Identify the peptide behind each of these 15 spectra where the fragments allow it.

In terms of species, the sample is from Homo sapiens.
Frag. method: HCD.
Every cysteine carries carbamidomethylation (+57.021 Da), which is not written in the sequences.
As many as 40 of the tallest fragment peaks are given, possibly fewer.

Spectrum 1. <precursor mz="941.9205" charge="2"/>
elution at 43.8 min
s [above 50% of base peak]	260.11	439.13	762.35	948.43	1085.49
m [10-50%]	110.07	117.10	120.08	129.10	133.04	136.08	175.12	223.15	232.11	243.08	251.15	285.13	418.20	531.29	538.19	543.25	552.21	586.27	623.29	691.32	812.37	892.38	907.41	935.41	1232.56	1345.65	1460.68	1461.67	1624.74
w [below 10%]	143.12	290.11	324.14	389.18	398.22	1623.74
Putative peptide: VCYDLFHWACLNER, near certain
PTMs: only the fixed ones | Cleavages seen: 12 of 13 | Protein: Zinc finger protein-like 1 (ZFPL1, O95159) | Location: 69-82 | Taxon: Homo sapiens | Neutral mass: 1881.826 Da
Assigned peaks:
ion	m/z
H immonium	110.07
F immonium	120.08
C(cam) immonium	133.04
Y immonium	136.08
y1	175.12
a2	232.11
b2	260.11
int(FH)	285.13
int(LFH)	398.22
y3	418.20
int(CYD)	439.13
y4	531.29
b4	538.19
y8++	543.25
int(CYDL)	552.21
y5	691.32
y6	762.35
y12++	812.37
y13++	892.38
a7	907.41
b7	935.41
y7	948.43
y8	1085.49
y9	1232.56
y10	1345.65
y11	1460.68
y12	1623.74
y12 isotope	1624.74

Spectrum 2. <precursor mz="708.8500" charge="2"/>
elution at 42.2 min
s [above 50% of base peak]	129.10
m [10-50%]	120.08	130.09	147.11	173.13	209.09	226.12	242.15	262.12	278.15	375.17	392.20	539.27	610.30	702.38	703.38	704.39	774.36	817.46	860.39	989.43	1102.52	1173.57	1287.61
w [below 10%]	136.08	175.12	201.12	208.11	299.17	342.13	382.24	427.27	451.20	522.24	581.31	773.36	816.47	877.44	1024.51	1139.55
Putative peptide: KNALESYAFNMK isolated at M+1, very likely
PTMs: none | Cleavages seen: 11 of 11 | Neutral mass: 1415.685 Da (M+1 peak)
Assigned peaks:
ion	m/z
F immonium	120.08
y1-H2O	129.10
y1-NH3	130.09
Y immonium	136.08
y1	147.11
b2-NH3	226.12
int(FN)	262.12
y2	278.15
int(NAL)	299.17
y3-NH3	375.17
y3	392.20
b4	427.27
y4-NH3	522.24
y4	539.27
y5	610.30
y6	773.36
y6 isotope	774.36
y7	860.39
b8	877.44
y8	989.43
b9	1024.51
y9	1102.52
y10	1173.57
y11	1287.61

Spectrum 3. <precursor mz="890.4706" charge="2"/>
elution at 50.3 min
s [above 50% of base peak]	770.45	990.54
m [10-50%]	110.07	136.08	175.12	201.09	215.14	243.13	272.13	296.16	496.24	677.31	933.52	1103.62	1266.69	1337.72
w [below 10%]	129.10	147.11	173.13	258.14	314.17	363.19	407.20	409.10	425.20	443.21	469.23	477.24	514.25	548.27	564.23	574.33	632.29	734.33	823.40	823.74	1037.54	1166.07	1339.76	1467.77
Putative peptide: EIAEAYLGKTVTN(+0.98)AVVT, very likely
PTMs: deamidation on N13 | Cleavages seen: 7 of 16 | Protein: Heat shock cognate 71 kDa protein (HSPA8, P11142) | Location: 129-145 | Taxon: Homo sapiens | Neutral mass: 1778.927 Da
Assigned peaks:
ion	m/z
Y immonium	136.08
int(AE)	201.09
a2	215.14
b2	243.13
int(AEA)	272.13
b3-H2O	296.16
b3	314.17
b4-H2O	425.20
b4	443.21
int(EAYL)	477.24
b5-H2O	496.24
b5	514.25
b6	677.31
y9	933.52
y10	990.54
y11	1103.62
y12	1266.69
y13	1337.72

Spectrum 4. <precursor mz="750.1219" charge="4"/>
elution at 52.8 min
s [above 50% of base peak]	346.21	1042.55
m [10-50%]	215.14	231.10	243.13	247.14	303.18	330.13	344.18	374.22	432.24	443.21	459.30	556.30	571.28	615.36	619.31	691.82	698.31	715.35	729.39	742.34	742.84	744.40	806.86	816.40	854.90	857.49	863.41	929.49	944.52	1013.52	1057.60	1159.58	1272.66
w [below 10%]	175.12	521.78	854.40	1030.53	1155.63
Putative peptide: RFQPGETLTEILETPATSEQEAEHQR, very likely
PTMs: none | Cleavages seen: 12 of 25 | Protein: Ras GTPase-activating-like protein IQGAP1 (IQGAP1, P46940) | Location: 1397-1422 | Taxon: Homo sapiens | Neutral mass: 2996.458 Da
Assigned peaks:
ion	m/z
y1	175.12
y2	303.18
int(EAE)	330.13
int(ETL)	344.18
b3	432.24
b10-H2O++	571.28
y12++	691.82
b6	715.35
y13++	742.34
y13++ isotope	742.84
y14++	806.86
b7	816.40
y15-H2O++	854.40
y15-H2O++ isotope	854.90
y15++	863.41
b8	929.49
b9	1030.53
b10	1159.58
b11	1272.66

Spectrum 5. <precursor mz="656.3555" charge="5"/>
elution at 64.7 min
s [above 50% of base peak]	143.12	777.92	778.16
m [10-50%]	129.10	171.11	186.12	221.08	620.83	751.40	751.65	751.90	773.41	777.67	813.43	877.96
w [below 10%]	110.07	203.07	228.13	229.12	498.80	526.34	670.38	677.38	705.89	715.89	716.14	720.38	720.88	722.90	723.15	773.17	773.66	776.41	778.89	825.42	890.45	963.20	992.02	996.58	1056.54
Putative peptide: AVGGLGKLGKDAVEDLESVGKGAVHDVKDVLDS, very likely
PTMs: none | Cleavages seen: 11 of 32 | Protein: Dermcidin (DCD, P81605) | Location: 76-108 | Taxon: Homo sapiens | Neutral mass: 3276.741 Da
Assigned peaks:
ion	m/z
H immonium	110.07
a2	143.12
b2	171.11
y2-H2O	203.07
y2	221.08
b3	228.13
b11++	498.80
b15++	705.89
y14++	720.38
y14++ isotope	720.88
y16++	813.43
y17++	877.96
y8	890.45
y19++	992.02
b11	996.58
y20++	1056.54

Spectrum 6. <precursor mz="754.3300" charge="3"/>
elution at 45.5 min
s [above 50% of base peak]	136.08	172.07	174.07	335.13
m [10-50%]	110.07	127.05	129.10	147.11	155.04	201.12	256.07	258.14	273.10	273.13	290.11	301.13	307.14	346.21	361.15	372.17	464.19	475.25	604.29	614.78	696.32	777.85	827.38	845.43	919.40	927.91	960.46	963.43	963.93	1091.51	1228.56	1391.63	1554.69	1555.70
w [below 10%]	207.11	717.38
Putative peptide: GNYAW(+15.99)VYYHMDQLEEAQK, very likely
PTMs: oxidation on W5 | Cleavages seen: 14 of 17 | Protein: Interferon-induced protein with tetratricopeptide repeats 5 (IFIT5, Q13325) | Location: 98-115 | Taxon: Homo sapiens | Neutral mass: 2259.968 Da
Assigned peaks:
ion	m/z
H immonium	110.07
y1-H2O	129.10
Y immonium	136.08
y1	147.11
b2-NH3	155.04
b2	172.07
y2-NH3	258.14
int(YH-CO)	273.13
int(YH)	301.13
a3	307.14
b3	335.13
y3	346.21
int(YYH)	464.19
y4	475.25
y5	604.29
y10++	614.78
y11++	696.32
y6	717.38
y12++	777.85
y13++	827.38
y7	845.43
y8	960.46
y9	1091.51
y10	1228.56
y11	1391.63
y12	1554.69
y12 isotope	1555.70

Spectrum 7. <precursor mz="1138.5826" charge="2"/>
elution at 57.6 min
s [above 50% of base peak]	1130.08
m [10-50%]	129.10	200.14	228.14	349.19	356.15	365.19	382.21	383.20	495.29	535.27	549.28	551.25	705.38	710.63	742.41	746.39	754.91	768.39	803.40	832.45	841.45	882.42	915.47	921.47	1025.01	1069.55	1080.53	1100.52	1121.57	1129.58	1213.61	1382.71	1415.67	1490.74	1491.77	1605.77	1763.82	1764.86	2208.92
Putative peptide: QVATISAN(+0.98)GDKEIGNIISDAMK, very likely
PTMs: deamidation on N8 | Cleavages seen: 6 of 21 | Protein: 60 kDa heat shock protein, mitochondrial (HSPD1, P10809) | Location: 170-191 | Taxon: Homo sapiens | Neutral mass: 2275.151 Da
Assigned peaks:
ion	m/z
y1-H2O	129.10
a2	200.14
b2	228.14
y3	349.19
b4-H2O	382.21
b4-NH3	383.20
b5-H2O	495.29
y5	551.25
b8-H2O	768.39
y15++	803.40
y17++	882.42
y20++	1025.01
parent-H2O++	1129.58
parent-NH3++	1130.08
y14	1490.74
y15	1605.77
y17	1763.82

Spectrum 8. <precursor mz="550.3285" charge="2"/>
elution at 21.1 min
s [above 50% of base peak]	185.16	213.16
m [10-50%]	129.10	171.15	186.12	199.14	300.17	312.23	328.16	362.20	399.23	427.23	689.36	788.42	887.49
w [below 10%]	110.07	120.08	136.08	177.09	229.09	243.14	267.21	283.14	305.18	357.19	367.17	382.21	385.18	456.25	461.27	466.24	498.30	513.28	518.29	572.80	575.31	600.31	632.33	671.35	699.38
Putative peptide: LVVVGGGGVGKSA, near certain
PTMs: none | Cleavages seen: 10 of 12 | Neutral mass: 1098.642 Da
Assigned peaks:
ion	m/z
int(VV-CO)	171.15
y2	177.09
a2	185.16
int(GK)	186.12
int(VV)	199.14
b2	213.16
int(GGGG)	229.09
y3	305.18
b3	312.23
y4	362.20
y5	461.27
y6	518.29
y7	575.31
y8	632.33
y9-H2O	671.35
y9	689.36
y10	788.42
y11	887.49

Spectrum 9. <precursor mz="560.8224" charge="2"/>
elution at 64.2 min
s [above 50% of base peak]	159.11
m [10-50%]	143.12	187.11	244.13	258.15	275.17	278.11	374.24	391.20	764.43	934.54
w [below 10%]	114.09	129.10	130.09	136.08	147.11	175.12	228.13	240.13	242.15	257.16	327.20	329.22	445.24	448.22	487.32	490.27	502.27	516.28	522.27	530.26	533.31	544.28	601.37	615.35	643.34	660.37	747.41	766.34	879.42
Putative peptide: SVGIYNLVQK, near certain
PTMs: none | Cleavages seen: 8 of 9 | Protein: X-ray repair cross-complementing protein 6 (XRCC6, P12956) | Location: 270-279 | Taxon: Homo sapiens | Neutral mass: 1119.630 Da
Assigned peaks:
ion	m/z
y1-H2O	129.10
y1-NH3	130.09
Y immonium	136.08
y1	147.11
a2	159.11
b2	187.11
int(NL)	228.13
b3	244.13
y2-H2O	257.16
y2-NH3	258.15
y2	275.17
int(YN)	278.11
int(NLV)	327.20
y3	374.24
int(IYN)	391.20
int(GIYN)	448.22
y4	487.32
int(YNLV)	490.27
b5-H2O	502.27
y5	601.37
b7	747.41
y6	764.43
y8	934.54

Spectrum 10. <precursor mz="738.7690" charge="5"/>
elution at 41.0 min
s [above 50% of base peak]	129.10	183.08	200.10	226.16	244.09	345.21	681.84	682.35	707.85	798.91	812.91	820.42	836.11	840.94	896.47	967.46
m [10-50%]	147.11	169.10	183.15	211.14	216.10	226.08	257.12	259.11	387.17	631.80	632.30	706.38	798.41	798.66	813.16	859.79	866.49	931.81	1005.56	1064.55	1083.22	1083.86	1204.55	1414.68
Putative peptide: AQNEGPATESEAPLKEDGLLPKPLSSGGEEEEKPR, toss-up
Neutral mass: 3688.809 Da
Assigned peaks:
ion	m/z
b2-NH3	183.08
b2	200.10
int(GGE-H2O)	226.08
int(GGE)	244.09
y13++	707.85
y15++	820.42
y31+++	1083.22
y11	1204.55
y13	1414.68

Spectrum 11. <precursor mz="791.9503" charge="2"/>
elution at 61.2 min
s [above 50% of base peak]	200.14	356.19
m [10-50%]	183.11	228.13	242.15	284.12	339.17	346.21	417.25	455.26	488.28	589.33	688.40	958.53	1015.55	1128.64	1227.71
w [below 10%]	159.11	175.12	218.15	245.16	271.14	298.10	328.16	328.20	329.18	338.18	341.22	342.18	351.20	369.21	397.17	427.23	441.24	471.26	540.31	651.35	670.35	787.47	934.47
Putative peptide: NLQVIGGNVVTAAQAK, near certain
PTMs: none | Cleavages seen: 12 of 15 | Protein: Inosine-5'-monophosphate dehydrogenase 2 (IMPDH2, P12268) | Location: 296-311 | Taxon: Homo sapiens | Neutral mass: 1581.886 Da
Assigned peaks:
ion	m/z
a2	200.14
y2	218.15
b2	228.13
int(LQ)	242.15
int(GNV)	271.14
int(GGNV)	328.16
a3	328.20
y3-NH3	329.18
b3-H2O	338.18
b3-NH3	339.17
int(LQV)	341.22
int(IGGN)	342.18
y3	346.21
b3	356.19
y4	417.25
b4	455.26
y5-NH3	471.26
y5	488.28
y6	589.33
y7	688.40
y8	787.47
y10	958.53
y11	1015.55
y12	1128.64
y13	1227.71

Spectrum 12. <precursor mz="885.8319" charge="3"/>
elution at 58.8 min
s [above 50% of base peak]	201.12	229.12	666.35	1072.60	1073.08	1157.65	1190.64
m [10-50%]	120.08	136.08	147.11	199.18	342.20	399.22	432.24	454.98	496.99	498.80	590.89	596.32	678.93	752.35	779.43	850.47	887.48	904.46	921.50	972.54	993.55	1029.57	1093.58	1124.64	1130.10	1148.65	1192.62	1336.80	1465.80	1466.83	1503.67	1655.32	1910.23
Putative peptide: GTIAGLN(+0.98)VLRIINEPTAAAIAYGLDK, toss-up; else GTIAGLNVLRIIN(+0.98)EPTAAAIAYGLDK, long shot
Same sequence; the site is what is uncertain.
Protein: Heat shock cognate 71 kDa protein (HSPA8, P11142) | Location: 162-187 | Taxon: Homo sapiens | Neutral mass: 2654.474 Da
Assigned peaks, taking the likeliest candidate:
ion	m/z
Y immonium	136.08
y1	147.11
y4	432.24
b10++	498.80
y6	666.35
y7	779.43
y8	850.47
y9-NH3	904.46
y9	921.50
y11	1093.58
y12	1190.64
b13	1336.80

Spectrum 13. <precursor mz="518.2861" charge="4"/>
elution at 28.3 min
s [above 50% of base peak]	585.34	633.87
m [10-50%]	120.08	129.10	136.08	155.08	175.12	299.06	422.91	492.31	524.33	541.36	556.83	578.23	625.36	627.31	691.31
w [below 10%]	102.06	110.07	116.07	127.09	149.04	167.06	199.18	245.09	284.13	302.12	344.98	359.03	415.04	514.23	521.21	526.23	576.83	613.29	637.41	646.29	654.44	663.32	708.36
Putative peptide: GPM(+15.99)FELLPGESNKIPRLR, near certain
PTMs: oxidation on M3 | Cleavages seen: 11 of 17 | Protein: Serglycin (SRGN, P10124) | Location: 54-71 | Taxon: Homo sapiens | Neutral mass: 2069.115 Da
Assigned peaks:
ion	m/z
E immonium	102.06
F immonium	120.08
a2	127.09
b2	155.08
y1	175.12
int(PM(+15.99))	245.09
int(PGE)	284.13
b3	302.12
y11+++	422.91
y8++	492.31
b5-CH4SO	514.23
int(PM(+15.99)FE)	521.21
y4-NH3	524.33
y4	541.36
y9++	556.83
y10-NH3++	576.83
b5	578.23
y10++	585.34
y11-NH3++	625.36
b6-CH4SO	627.31
y11++	633.87
y5-NH3	637.41
y5	654.44
a6	663.32
b6	691.31

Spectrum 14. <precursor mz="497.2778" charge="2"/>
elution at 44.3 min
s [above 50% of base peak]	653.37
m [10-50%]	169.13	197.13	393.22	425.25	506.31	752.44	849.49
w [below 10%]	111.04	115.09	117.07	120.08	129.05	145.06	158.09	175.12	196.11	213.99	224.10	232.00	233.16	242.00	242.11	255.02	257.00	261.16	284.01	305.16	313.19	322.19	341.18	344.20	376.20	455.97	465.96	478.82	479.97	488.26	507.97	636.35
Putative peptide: GSPVFIAFR, near certain
PTMs: none | Cleavages seen: 7 of 8 | Protein: CD166 antigen (ALCAM, Q13740) | Location: 63-71 | Taxon: Homo sapiens | Neutral mass: 992.541 Da
Assigned peaks:
ion	m/z
a2	117.07
F immonium	120.08
b2	145.06
y1-NH3	158.09
int(PV-CO)	169.13
y1	175.12
int(PV)	197.13
b3-H2O	224.10
int(FI-CO)	233.16
b3	242.11
int(FI)	261.16
y2-NH3	305.16
a4	313.19
y2	322.19
b4	341.18
int(PVF)	344.20
y3-NH3	376.20
y3	393.22
y7++	425.25
y4	506.31
y5-NH3	636.35
y5	653.37
y6	752.44
y7	849.49

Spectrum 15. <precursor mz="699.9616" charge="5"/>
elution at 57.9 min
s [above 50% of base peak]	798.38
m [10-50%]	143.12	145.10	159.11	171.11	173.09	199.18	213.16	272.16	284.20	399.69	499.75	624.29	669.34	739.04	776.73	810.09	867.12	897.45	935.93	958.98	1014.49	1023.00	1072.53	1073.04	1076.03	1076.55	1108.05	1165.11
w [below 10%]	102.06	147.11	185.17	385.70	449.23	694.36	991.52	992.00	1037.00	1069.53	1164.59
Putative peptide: SVRPNDEVTAVLAVQTELKECM(+15.99)VVKTYLISS, very likely
PTMs: oxidation on M22 | Cleavages seen: 9 of 30 | Protein: Prolactin-inducible protein (PIP, P12273) | Location: 45-75 | Taxon: Homo sapiens | Neutral mass: 3494.772 Da
Assigned peaks:
ion	m/z
E immonium	102.06
int(AV-CO)	143.12
int(TA-CO)	145.10
a2	159.11
int(AV)	171.11
int(TA)	173.09
int(VL-CO)	185.17
int(VL)	213.16
b7++	399.69
b8++	449.23
b9++	499.75
b6	669.34
y19+++	739.04
y20+++	776.73
b7	798.38
y23+++	867.12
b8	897.45
y16++	958.98
y17-NH3++	1014.49
y17++	1023.00
b10	1069.53
y19++	1108.05
y20++	1164.59